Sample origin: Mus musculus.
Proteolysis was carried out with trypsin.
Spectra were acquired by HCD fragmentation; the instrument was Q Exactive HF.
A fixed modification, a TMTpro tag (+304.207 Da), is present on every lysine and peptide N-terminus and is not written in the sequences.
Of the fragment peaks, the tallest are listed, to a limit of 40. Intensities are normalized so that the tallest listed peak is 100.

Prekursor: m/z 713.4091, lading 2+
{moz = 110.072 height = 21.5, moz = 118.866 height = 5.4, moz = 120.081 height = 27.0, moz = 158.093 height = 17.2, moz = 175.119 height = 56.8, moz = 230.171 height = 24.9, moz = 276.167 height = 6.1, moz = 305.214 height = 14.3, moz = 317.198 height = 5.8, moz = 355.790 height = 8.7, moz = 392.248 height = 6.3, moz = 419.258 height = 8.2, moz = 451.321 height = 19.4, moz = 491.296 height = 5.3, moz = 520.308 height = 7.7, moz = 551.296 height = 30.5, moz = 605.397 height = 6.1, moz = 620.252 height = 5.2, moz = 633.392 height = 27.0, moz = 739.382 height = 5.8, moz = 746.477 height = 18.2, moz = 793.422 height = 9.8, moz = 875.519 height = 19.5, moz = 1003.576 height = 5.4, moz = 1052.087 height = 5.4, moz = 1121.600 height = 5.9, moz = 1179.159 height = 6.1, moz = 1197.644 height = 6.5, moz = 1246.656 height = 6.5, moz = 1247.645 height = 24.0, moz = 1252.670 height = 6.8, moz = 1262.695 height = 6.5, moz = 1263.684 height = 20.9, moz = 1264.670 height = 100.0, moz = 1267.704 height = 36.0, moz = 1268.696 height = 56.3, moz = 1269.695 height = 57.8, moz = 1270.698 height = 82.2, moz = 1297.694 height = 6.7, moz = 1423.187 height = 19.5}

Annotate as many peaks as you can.
120.08 is immonium F; 158.09 is y1-NH3+; 175.12 is y1+; 276.17 is y2+; 305.21 is intact tag; 419.26 is b1+; 520.31 is b2+; 551.30 is y4+; 605.40 is a3+; 633.39 is b3+; 746.48 is b4+; 793.42 is y6+; 875.52 is b5+; 1003.58 is b6+

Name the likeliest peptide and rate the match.
1. NTILEQFTR, very strong, 99%

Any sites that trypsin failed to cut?
No.